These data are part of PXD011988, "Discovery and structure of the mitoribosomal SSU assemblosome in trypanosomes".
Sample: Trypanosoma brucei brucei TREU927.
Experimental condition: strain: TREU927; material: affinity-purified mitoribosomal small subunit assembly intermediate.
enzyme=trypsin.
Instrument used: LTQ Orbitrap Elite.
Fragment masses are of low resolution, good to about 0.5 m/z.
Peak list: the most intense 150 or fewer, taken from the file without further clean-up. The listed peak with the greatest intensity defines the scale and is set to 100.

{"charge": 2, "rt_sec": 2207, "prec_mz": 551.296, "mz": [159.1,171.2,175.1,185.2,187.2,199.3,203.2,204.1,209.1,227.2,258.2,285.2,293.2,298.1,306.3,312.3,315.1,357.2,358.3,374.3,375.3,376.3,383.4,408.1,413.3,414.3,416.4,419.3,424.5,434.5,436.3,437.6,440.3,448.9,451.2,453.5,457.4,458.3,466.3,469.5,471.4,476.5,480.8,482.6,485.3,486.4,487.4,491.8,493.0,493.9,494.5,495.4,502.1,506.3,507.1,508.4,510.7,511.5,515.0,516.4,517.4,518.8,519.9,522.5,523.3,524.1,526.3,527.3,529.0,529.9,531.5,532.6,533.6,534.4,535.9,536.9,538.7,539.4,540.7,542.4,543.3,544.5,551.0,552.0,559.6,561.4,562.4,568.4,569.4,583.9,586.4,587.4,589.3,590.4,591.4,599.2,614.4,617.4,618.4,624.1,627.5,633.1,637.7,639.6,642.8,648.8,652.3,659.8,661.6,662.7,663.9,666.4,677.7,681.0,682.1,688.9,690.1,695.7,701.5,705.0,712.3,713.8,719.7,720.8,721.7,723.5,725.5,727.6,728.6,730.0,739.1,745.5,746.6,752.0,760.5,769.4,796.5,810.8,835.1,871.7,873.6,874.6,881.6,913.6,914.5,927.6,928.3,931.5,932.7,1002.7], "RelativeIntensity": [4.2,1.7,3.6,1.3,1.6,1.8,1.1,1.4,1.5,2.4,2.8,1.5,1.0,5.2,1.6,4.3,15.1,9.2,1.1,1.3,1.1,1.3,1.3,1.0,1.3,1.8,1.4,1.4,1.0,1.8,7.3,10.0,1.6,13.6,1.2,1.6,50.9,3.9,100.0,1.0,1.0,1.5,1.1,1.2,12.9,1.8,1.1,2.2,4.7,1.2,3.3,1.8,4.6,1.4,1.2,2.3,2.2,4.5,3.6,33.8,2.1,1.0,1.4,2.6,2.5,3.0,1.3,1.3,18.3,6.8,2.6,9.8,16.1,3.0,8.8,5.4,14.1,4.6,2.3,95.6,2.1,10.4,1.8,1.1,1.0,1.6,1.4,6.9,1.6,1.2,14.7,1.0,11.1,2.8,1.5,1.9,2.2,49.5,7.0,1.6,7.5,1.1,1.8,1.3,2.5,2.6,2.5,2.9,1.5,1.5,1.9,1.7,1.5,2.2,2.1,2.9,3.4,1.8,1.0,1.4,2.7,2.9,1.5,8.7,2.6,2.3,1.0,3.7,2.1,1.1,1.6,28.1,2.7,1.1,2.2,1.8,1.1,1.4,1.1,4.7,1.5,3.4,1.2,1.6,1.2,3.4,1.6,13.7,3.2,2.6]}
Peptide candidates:
1) VAWQTPLMR, confident
Mods: none; Elemental formula: C50H80N14O12S; Backbone bonds with an ion: 6 of 8; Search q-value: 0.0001; Source protein: Uncharacterized protein (Tb09.160.4750, Q38ET1); Protein positions: 517-525; Organism: Trypanosoma brucei; Measured neutral mass: 1100.577 Da
Peaks accounted for: y7++ at 466.3, parent-H2O++ at 542.4, y7-H2O++ at 457.4, y5 at 617.4, y4 at 516.4, y6 at 745.5, b5 at 586.4, y7 at 931.5, b4 at 485.3, b3 at 357.2, y5 iso1 at 618.4, b5-H2O at 568.4, imm(W) at 159.1, y1 at 175.1, b8 at 927.6, y7 iso1 at 932.7, y6 iso1 at 746.6, y8 at 1002.7, y4 iso1 at 517.4, b4 iso1 at 486.4, b5-H2O iso1 at 569.4, b3 iso1 at 358.3, b5 iso1 at 587.4